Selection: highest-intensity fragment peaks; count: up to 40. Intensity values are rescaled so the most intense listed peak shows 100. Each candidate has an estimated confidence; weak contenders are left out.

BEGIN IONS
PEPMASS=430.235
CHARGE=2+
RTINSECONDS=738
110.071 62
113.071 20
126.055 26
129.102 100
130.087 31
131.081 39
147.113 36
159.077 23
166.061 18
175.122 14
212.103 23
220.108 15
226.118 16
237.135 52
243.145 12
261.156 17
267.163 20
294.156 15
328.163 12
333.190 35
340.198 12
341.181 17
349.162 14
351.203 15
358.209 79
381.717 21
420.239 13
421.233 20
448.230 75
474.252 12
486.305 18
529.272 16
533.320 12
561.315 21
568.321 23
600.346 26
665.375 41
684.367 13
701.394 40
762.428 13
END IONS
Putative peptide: GTTNKPNK
P(correct): 99%
Other candidates: nothing close
Mods: none; Theoretical neutral mass: 858.4559 Da; Intensity explained: 46%; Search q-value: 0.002; From protein: Filamin-A (FLNA, P21333); Residues: 1368-1375; Species: Homo sapiens; Precursor neutral mass: 858.455 Da; Specificity: one end was not made by the enzyme
Matched peaks: y1 = 147.113, y2 = 261.156, y3 = 358.209, y4 = 486.305, y5 = 600.346, y6 = 701.394, y6(2+) = 351.203, b2 = 159.077, y1-H2O = 129.102, y1-NH3 = 130.087, y2-H2O = 243.145, y3-H2O = 340.198, y3-NH3 = 341.181, y6-NH3 = 684.367, a2 = 131.081, prec-H2O(2+) = 421.233

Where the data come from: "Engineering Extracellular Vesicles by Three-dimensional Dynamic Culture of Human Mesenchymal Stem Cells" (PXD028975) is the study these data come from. The biological source of the sample is Homo sapiens. Recorded for this sample: strain: primary bone marrow mesenchymal stem cells; material: extracellular vesicles from conditioned medium; treatment: 3D dynamic aggregate culture; medium: alpha-MEM with 10% EV-depleted fetal bovine serum; extract: PEG precipitation, S-trap digest, high pH reversed-phase fractionation. Protein cleavage by trypsin. These spectra were measured on Q Exactive HF.